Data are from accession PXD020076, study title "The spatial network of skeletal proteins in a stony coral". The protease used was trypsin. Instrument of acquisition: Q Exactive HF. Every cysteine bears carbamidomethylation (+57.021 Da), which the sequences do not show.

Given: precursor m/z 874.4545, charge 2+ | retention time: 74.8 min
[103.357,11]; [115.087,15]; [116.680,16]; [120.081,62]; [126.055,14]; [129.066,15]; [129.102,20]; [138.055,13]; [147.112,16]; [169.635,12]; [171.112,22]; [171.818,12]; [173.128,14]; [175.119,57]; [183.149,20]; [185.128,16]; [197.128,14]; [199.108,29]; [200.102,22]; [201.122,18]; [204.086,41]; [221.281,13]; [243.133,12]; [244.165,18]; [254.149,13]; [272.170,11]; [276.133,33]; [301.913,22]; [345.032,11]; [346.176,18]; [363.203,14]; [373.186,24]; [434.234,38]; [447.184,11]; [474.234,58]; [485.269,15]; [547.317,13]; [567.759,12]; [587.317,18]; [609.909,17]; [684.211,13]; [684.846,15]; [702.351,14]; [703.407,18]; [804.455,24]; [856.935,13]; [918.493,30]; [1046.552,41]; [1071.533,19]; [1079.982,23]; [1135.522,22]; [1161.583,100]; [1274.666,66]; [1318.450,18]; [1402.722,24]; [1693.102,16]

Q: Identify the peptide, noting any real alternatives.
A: TPFQIDQNTGVITASR
Confidence: almost certain, 99%

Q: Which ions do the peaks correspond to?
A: 175.119 -> y1 +R; 434.234 -> y4 +TAS; 547.317 -> y5 +I; 703.407 -> y7 +GV; 804.455 -> y8 +T; 918.493 -> y9 +N; 1046.552 -> y10 +Q; 1161.583 -> y11 +D; 1274.666 -> y12 +I; 1402.722 -> y13 +Q; 199.108 -> b2 +TP; 346.176 -> b3 +F; 474.234 -> b4 +Q; 587.317 -> b5 +I; 702.351 -> b6 +D; 171.112 -> a2; 276.133 -> int FQ; 373.186 -> int PFQ; 120.081 -> imm F

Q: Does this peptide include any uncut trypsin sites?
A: No site was missed.

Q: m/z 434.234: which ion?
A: The ion at m/z 434.234 is y4, corresponding to the last 4 residues (TASR), charge 1+.

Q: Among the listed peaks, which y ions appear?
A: y1, y4, y5, y7, y8, y9, y10, y11, y12 and y13.